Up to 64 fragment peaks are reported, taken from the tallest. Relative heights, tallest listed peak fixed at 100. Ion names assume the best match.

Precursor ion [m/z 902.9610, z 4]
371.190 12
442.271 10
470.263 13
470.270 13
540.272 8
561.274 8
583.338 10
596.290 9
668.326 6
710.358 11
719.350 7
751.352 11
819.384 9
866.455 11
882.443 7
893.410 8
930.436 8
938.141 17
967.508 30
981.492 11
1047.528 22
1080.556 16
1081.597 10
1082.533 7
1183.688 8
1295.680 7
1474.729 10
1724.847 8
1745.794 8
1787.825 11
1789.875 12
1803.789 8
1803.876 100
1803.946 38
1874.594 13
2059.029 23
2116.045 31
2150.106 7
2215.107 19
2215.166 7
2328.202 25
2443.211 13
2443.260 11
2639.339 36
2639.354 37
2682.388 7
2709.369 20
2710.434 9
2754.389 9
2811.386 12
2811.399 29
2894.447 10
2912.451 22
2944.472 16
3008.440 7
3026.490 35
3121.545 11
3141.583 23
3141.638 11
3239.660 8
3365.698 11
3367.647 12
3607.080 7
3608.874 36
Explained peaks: 710.36: y5 | 866.46: y7 +GV | 967.51: y8 +T | 2059.03: y18 | 2116.05: y19 +G | 2215.11: y20 +V | 2328.20: y21 +I | 2443.21: y22 +D | 2639.34: y24 +PV | 2754.39: y25 +D | 2811.39: y26 +G | 2912.45: y27 +T | 3026.49: y28 +N | 371.19: b4 | 470.26: b5 +V | 583.34: b6 +I | 2894.45: y27-H2O | 3008.44: y28-H2O | 3121.55: y29-H2O | 3141.58: b31-H2O
Candidate peptides: {"IEAGVINTGDPVDIVGM[Oxidation]GDEKLTSTITGVEMFRK": "strong, 90%"}
Modified residues: oxidation on M17
Molecular formula: C155H258N40O54S2
Theoretical neutral mass: 3607.8114 Da
Bond coverage: 15 of 33
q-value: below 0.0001
From protein: Elongation factor Tu (tuf, A0A3M7TJ53)
Species: Chryseobacterium nematophagum
Order taken from the database: I1-G4, P11-V12, M17-I26, G28-V29, E30-K34

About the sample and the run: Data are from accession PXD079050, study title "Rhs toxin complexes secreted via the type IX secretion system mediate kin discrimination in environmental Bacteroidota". Species of origin: Chryseobacterium nematophagum. The sample: material: culture supernatant (secreted proteins); time: overnight culture; extract: TCA precipitation. Digestion of the proteins employed trypsin. The experiment used timsTOF HT as its mass spectrometer.